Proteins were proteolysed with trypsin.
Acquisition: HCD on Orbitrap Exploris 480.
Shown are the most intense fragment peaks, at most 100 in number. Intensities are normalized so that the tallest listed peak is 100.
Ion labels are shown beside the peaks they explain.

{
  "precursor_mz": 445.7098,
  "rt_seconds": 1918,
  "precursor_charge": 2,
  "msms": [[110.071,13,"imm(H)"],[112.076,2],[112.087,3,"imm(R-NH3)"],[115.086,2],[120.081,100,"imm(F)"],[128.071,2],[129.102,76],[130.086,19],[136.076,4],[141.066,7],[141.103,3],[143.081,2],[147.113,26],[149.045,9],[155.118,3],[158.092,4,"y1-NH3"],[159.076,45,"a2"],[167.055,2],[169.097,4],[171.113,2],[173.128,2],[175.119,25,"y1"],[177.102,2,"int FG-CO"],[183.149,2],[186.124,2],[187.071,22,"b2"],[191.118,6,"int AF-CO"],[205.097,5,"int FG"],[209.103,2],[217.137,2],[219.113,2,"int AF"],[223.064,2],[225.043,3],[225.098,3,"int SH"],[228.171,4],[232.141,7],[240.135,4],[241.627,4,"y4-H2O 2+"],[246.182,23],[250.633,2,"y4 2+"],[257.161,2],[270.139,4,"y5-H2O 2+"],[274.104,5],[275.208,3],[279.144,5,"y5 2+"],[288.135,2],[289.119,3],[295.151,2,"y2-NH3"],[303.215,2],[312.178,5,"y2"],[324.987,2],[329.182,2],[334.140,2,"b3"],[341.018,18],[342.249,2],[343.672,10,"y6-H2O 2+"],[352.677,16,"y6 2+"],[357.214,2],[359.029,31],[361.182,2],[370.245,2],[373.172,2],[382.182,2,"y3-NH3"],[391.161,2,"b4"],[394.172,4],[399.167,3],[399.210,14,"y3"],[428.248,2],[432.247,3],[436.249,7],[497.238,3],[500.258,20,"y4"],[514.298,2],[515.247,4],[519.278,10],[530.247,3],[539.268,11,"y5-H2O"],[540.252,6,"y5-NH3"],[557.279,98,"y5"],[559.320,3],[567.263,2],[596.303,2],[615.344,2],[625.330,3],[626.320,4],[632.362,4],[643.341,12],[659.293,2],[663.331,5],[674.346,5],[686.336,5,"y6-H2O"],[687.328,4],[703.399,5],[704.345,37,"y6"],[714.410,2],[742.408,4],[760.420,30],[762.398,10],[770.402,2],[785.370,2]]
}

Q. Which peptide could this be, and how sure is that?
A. DAFGTSHR
Certainty: 99%
Competing matches: none in contention